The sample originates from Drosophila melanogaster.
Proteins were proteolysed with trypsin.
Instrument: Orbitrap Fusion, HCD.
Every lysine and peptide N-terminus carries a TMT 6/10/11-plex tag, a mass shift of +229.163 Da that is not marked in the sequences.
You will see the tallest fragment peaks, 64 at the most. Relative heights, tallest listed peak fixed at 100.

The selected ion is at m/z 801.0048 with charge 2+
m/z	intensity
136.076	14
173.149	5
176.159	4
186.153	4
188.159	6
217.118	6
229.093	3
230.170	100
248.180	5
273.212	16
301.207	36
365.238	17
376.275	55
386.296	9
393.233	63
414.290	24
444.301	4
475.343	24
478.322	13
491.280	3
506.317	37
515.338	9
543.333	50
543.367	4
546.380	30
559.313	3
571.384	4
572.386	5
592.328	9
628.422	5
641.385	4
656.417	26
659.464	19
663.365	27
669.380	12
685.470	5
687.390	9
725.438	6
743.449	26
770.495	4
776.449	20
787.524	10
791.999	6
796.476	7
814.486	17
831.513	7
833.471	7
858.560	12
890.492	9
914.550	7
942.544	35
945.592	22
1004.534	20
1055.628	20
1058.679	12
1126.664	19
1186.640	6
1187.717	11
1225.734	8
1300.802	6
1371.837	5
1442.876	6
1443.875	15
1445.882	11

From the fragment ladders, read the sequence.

The uncharged mass of the precursor at m/z 801.0048 (2+) is 1599.995 Da.

y ladder, starting at 19.018 for water plus a proton, read from the C-terminus:
y1 376.275: +357.257 = K(+229.16)
y2 475.343: +99.068 = V
y3 546.380: +71.037 = A
y4 659.464: +113.084 = L/I
y5 787.524: +128.060 = Q
y6 858.560: +71.036 = A
y7 945.592: +87.032 = S
y8 1058.679: +113.087 = L/I
y9 1187.717: +129.038 = E
y10 1300.802: +113.085 = L/I
Remaining mass between the last y ion and MH+: 300.20 = A with the terminal +229.16

b ladder, read from the N-terminal end, beginning with a proton (1.007):
b1 301.207: +300.200 = A with the terminal +229.16
b2 414.290: +113.083 = L/I
b3 543.333: +129.043 = E
b4 656.417: +113.084 = L/I
b5 743.449: +87.032 = S
b6 814.486: +71.037 = A
b7 942.544: +128.058 = Q
b8 1055.628: +113.084 = L/I
b9 1126.664: +71.036 = A
b10 1225.734: +99.070 = V
Spacing between the final b ion and MH+ minus water: 357.26 = K(+229.16)

The matched sequence, AIELSAQLAVK, has a theoretical mass of 1599.997 Da. Telling L from I takes more than these masses.

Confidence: confident, 99%
Peak assignments:
mz,ion
230.170,cleaved tag
273.212,a1
301.207,b1
376.275,y1
386.296,a2
414.290,b2
475.343,y2
515.338,a3
543.333,b3
546.380,y3
628.422,a4
656.417,b4
659.464,y4
725.438,b5-H2O
743.449,b5
770.495,y5-NH3
787.524,y5
791.999,p-H2O(2+)
796.476,b6-H2O
814.486,b6
858.560,y6
914.550,a7
942.544,b7
945.592,y7
1055.628,b8
1058.679,y8
1126.664,b9
1187.717,y9
1225.734,b10
1300.802,y10